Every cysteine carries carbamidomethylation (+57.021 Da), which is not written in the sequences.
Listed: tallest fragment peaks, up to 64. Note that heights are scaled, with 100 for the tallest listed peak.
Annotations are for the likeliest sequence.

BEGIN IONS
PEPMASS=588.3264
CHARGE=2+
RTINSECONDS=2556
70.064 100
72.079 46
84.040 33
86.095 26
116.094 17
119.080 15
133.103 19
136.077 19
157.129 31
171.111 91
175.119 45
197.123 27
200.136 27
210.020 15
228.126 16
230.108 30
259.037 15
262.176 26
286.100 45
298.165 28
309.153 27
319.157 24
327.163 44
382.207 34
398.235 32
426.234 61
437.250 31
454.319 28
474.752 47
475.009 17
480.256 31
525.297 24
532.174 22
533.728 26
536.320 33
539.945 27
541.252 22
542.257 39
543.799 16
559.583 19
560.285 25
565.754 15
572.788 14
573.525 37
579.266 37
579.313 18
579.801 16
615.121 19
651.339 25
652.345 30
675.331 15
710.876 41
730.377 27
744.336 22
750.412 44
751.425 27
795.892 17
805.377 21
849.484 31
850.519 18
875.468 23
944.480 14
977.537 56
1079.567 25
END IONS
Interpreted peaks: imm P = 70.064; a2 = 171.111; b4 = 426.234; y8 = 977.537; imm V = 72.079; y1 = 175.119; b3 = 327.163; y6 = 750.412; y4 = 536.320; y7 = 849.484; y3 = 437.250; b3-H2O = 309.153; y5 = 651.339; b5 = 525.297; imm Y = 136.077; precursor-H2O++ = 579.313; precursor-NH3++ = 579.801
Assignment: PTQVVDVYVR
Confidence: 99%
Precursor mass error: +3.1 ppm
Bond coverage: 7 of 9
Protein: 60S ribosomal protein L12 (L484_007651, W9R6G5)
Residues: 7-16

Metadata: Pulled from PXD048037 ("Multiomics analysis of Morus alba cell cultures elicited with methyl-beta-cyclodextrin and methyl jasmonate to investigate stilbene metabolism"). Sample origin: Morus alba. The sample: material: suspension culture cells; extract: total protein, phenol extraction, tryptic digest; time: 24 h. The peptides come from proteins digested with trypsin. How were the spectra acquired? On 6550 iFunnel Q-TOF LC/MS, using CID.